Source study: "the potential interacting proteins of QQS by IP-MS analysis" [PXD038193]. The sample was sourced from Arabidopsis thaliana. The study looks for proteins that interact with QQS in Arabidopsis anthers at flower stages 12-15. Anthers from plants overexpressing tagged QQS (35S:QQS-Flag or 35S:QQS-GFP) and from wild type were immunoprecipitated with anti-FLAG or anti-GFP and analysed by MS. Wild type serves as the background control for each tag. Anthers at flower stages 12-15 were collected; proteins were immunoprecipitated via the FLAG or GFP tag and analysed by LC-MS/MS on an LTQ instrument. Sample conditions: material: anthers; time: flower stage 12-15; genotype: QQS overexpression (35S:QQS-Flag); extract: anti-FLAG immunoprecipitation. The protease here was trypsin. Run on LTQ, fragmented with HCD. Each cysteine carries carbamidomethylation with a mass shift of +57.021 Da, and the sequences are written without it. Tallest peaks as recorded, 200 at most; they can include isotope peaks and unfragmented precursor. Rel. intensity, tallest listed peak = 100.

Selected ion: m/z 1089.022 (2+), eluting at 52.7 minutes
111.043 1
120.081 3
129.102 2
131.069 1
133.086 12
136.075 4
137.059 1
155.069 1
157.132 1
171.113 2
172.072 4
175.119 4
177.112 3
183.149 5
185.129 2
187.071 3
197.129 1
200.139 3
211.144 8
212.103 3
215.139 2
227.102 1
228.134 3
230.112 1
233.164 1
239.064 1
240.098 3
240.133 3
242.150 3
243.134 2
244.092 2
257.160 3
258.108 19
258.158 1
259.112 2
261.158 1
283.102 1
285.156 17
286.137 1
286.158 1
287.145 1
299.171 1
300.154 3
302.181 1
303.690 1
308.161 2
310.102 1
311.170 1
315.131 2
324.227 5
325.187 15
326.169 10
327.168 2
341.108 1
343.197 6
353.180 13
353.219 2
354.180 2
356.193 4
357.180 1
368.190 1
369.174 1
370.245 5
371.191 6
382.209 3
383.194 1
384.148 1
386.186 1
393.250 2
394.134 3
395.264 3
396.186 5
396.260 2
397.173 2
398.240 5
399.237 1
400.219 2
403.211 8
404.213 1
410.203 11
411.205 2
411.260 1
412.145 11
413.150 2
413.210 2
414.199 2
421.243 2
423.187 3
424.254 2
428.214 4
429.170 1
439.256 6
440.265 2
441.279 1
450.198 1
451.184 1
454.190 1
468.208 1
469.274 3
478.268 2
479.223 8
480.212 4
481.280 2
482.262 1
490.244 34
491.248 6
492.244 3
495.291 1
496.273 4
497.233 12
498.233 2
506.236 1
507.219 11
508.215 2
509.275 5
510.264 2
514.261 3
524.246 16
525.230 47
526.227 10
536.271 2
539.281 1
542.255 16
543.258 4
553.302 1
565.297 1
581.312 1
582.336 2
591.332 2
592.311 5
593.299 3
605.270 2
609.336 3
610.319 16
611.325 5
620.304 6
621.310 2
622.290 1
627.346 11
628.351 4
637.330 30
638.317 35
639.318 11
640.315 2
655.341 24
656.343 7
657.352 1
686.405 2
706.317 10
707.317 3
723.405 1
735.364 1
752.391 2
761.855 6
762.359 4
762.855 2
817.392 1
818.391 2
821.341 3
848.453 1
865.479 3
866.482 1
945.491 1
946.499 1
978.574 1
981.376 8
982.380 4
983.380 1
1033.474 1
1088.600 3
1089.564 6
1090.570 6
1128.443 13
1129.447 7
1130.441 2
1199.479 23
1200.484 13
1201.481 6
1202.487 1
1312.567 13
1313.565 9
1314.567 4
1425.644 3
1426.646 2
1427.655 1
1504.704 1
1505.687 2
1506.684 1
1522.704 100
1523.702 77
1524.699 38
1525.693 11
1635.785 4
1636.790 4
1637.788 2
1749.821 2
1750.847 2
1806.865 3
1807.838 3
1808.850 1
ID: EGALGNIPIIAFCDTDSPMR (99%)
Formula: C93H149N25O31S2; Monoisotopic mass: 2176.0293 Da; Bond coverage: 17 of 19; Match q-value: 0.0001; Observed mass: 2176.029 Da
Fragment assignments:
y1: 175.119
y3: 403.211
y4: 490.244
y5: 605.270
y6: 706.317
y7: 821.341
y8: 981.376
y9: 1128.443
y10: 1199.479
y11: 1312.567
y12: 1425.644
y13: 1522.704
y13²⁺: 761.855
y14: 1635.785
y14²⁺: 818.391
y15: 1749.821
b2: 187.071
b3: 258.108
b4: 371.191
b5: 428.214
b6: 542.255
b7: 655.341
b8: 752.391
b9: 865.479
y3-NH3: 386.186
y13-NH3: 1505.687
b3-H2O: 240.098
b4-H2O: 353.180
b5-H2O: 410.203
b6-H2O: 524.246
b6-NH3: 525.230
b7-H2O: 637.330
b7-NH3: 638.317
b8-NH3: 735.364
b9-NH3: 848.453
a3: 230.112
a4: 343.197
a5: 400.219
a6: 514.261
a7: 627.346
internal AL-CO: 157.132
internal LG: 171.113
internal GN: 172.072
internal IP-CO: 183.149
internal AL: 185.129
internal NI-CO: 200.139
internal IP: 211.144
internal NI: 228.134
internal GAL: 242.150
internal LGN: 285.156
internal GALG: 299.171
internal IPI: 324.227
internal NIP: 325.187
internal ALGN: 356.193
internal GNIP: 382.209
internal PIIA: 395.264
internal LGNI: 398.240
F immonium: 120.081
b3 iso1: 259.112
internal LGN iso1: 286.158
b4-H2O iso1: 354.180
y3 iso1: 404.213
b5-H2O iso1: 411.205
y4 iso1: 491.248
b6 iso1: 543.258
a7 iso1: 628.351
b7-NH3 iso1: 639.318
b7-NH3 iso2: 640.315
b7 iso1: 656.343
b7 iso2: 657.352
y6 iso1: 707.317
y13²⁺ iso1: 762.359
y13²⁺ iso2: 762.855
b9 iso1: 866.482
y8 iso1: 982.380
y8 iso2: 983.380
y9 iso1: 1129.447
y9 iso2: 1130.441
y10 iso1: 1200.484
y10 iso2: 1201.481
y10 iso3: 1202.487
y11 iso1: 1313.565
y11 iso2: 1314.567
y12 iso1: 1426.646
y12 iso2: 1427.655
y13-NH3 iso1: 1506.684
y13 iso1: 1523.702
y13 iso2: 1524.699
y13 iso3: 1525.693
y14 iso1: 1636.790
y14 iso2: 1637.788